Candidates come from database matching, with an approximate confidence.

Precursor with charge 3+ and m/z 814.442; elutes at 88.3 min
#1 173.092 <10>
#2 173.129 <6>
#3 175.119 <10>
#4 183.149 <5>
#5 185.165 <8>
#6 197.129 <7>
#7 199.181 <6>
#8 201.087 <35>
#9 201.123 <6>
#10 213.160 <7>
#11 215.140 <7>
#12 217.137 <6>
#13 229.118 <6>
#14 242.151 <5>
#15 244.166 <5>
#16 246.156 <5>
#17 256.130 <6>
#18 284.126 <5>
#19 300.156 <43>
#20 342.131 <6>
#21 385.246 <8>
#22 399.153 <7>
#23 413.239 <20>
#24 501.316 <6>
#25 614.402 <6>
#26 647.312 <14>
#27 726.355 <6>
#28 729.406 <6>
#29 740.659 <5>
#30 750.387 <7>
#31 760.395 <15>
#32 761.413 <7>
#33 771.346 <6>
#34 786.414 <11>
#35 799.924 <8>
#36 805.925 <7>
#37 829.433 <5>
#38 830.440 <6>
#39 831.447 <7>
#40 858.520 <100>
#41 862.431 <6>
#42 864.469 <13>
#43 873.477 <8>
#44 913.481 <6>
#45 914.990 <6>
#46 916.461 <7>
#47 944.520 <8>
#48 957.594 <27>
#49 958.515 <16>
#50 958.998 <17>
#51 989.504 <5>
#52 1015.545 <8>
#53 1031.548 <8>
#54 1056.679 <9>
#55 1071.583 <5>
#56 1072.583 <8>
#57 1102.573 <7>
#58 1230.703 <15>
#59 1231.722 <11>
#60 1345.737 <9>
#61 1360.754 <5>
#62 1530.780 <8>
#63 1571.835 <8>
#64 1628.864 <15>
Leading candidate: AEVLISTVGPEDC[Propionamide]VVPFLTRPK
Probability correct: 0.75
Matched peaks:
* 173.092 = a2
* 173.129 = int IS-CO
* 185.165 = int VL-CO
* 197.129 = int VP
* 201.087 = b2
* 201.123 = int IS
* 213.160 = int VL
* 215.140 = int LT
* 229.118 = int EV
* 242.151 = y4-H2O++
* 244.166 = y2
* 284.126 = int GPE
* 300.156 = b3
* 342.131 = int PED
* 385.246 = a4
* 399.153 = int GPED
* 413.239 = b4
* 501.316 = y4
* 614.402 = y5
* 786.414 = y13++
* 805.925 = y14-H2O++
* 858.520 = y7
* 864.469 = y15++
* 914.990 = y16++
* 957.594 = y8
* 958.515 = y17++
* 1071.583 = y19++
* 1230.703 = y10
* 1345.737 = y11
* 1571.835 = y13
* 1628.864 = y14

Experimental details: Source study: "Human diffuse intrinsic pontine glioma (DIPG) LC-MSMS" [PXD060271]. Sample organism: Homo sapiens. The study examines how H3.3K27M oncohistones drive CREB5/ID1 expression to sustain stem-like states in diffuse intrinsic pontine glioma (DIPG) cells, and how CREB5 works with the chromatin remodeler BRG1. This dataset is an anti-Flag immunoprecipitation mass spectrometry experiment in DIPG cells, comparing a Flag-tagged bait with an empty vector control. Sample details: material: cells; extract: anti-Flag immunoprecipitation. The proteins were cleaved with trypsin. MS2 spectra: HCD, acquired on Q Exactive HF.